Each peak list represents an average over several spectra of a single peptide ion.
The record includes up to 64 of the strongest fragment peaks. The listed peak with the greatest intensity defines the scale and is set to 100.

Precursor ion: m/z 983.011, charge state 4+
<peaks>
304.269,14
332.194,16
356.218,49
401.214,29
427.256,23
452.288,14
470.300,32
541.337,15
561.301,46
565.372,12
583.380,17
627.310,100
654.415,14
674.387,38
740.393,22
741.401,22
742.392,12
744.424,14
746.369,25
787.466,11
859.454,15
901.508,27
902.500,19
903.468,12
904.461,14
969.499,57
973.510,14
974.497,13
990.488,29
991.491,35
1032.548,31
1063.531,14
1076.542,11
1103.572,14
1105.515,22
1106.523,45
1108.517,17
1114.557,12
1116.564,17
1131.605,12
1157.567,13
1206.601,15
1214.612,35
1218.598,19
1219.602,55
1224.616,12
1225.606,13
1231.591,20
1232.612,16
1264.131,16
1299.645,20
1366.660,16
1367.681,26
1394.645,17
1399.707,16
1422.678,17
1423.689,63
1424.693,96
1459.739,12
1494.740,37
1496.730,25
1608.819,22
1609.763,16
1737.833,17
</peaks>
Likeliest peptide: ATALLLAQEGYTVAVNYQQNLHAAQEVMNLITQAGGK (0.90)
Molecular formula: C172H278N48O55S; Backbone bonds with an ion: 17 of 36; Protein match: Uncharacterized oxidoreductase YgfF (ygfF, P52037); Position in protein: 16-52
Peak annotations: 332.194 (y4) | 452.288 (b5-H2O) | 470.300 (b5) | 561.301 (y6) | 565.372 (b6-H2O) | 583.380 (b6) | 654.415 (b7) | 674.387 (y7) | 787.466 (y8) | 901.508 (y9) | 902.500 (y9 isotope) | 1032.548 (y10) | 1114.557 (b11-NH3) | 1131.605 (b11) | 1157.567 (y21++) | 1214.612 (y22++) | 1232.612 (b12) | 1264.131 (y23++) | 1299.645 (y24++) | 1399.707 (b26++) | 1459.739 (y14)

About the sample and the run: Organism: Escherichia coli. Fragmentation: HCD.